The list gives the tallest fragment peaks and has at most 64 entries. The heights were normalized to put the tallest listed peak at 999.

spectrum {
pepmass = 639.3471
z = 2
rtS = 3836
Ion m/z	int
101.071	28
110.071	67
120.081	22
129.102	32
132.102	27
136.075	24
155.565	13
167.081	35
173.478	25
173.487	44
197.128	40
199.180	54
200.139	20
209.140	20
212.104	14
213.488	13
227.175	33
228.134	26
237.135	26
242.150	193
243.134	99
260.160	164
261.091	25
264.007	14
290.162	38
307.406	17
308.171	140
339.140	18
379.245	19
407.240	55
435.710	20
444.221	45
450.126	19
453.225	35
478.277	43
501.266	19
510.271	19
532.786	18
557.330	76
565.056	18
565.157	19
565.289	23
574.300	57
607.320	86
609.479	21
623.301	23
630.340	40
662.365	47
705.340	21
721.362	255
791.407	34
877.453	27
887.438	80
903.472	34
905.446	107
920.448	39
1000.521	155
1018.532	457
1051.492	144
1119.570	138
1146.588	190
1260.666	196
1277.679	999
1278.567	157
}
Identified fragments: y1 = 132.102, y2 = 260.160, y5 = 557.330, b3 = 308.171, b4 = 407.240, b5 = 478.277, b6 = 607.320, b7 = 721.362, b9 = 905.446, b9^2+ = 453.225, b10 = 1018.532, b11 = 1146.588, y2-18 = 242.150, y2-17 = 243.134, b3-18 = 290.162, b9-18 = 887.438, b9-18^2+ = 444.221, b10-18 = 1000.521, b11-17^2+ = 565.289, a4 = 379.245, a9 = 877.453, parent-18^2+ = 630.340, parent = 1277.679, internal HV-28 = 209.140, internal NP = 212.104, internal HV = 237.135, imm(Q) = 101.071, imm(H) = 110.071
Sequences that fit:
  GIHVAENPSIQL 99%
Mods: none
Precursor mass error: +1.6 ppm
Bonds covered: 8 of 11
Species: Homo sapiens
Observed mass: 1276.680 Da
Order not shown by the fragments: G1-H3, P8-S9

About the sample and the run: The sample was obtained from Homo sapiens. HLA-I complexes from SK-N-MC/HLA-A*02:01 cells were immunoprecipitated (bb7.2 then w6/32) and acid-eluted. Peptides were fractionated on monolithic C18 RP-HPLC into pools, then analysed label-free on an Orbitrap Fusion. Recorded for this sample: run type: fraction series; strain: SK-N-MC expressing HLA-A*02:01; material: cells; health: Ewing sarcoma; treatment: untreated; extract: HLA class I peptides (bb7.2 immunoprecipitation); fraction: 1. These are peptides measured without any protease digest. Mass spectrometer used: Orbitrap Fusion.